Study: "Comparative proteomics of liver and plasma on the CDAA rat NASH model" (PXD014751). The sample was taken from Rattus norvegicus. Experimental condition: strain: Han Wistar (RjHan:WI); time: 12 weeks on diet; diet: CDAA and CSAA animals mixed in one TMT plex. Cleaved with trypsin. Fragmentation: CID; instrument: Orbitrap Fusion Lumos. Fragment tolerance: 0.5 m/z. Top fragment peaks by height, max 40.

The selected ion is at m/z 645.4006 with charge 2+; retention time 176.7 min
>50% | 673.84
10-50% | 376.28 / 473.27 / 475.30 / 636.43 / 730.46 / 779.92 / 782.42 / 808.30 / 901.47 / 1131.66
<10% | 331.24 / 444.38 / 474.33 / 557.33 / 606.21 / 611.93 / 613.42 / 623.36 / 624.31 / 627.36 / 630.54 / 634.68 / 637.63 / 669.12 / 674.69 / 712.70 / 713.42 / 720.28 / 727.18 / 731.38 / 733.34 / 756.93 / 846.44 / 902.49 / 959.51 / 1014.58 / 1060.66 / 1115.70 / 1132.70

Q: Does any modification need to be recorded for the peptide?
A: Yes. Present: a TMT 6/10/11-plex tag on the N-terminus.

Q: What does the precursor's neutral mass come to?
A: Using (m/z − 1.00728) × 2, the mass is 1288.787 Da.

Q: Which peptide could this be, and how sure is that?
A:
  [TMT6plex]-TLLSSLGITR (very strong)

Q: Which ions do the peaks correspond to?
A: {"b1": 331.24, "b2": 444.38, "b3": 557.33, "b4-NH3": 627.36, "p-H2O²⁺": 636.43, "b5-H2O": 713.42, "b5": 731.38, "y7": 733.34, "y8": 846.44, "b7": 901.47, "b7 iso1": 902.49, "y9": 959.51, "b8": 1014.58, "b9": 1115.70}

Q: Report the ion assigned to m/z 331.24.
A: m/z 331.24 is b1: the first residue (T), charge 1+.

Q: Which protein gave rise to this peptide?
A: Alpha-1-antiproteinase (Serpina1, P17475), residues 319 to 328.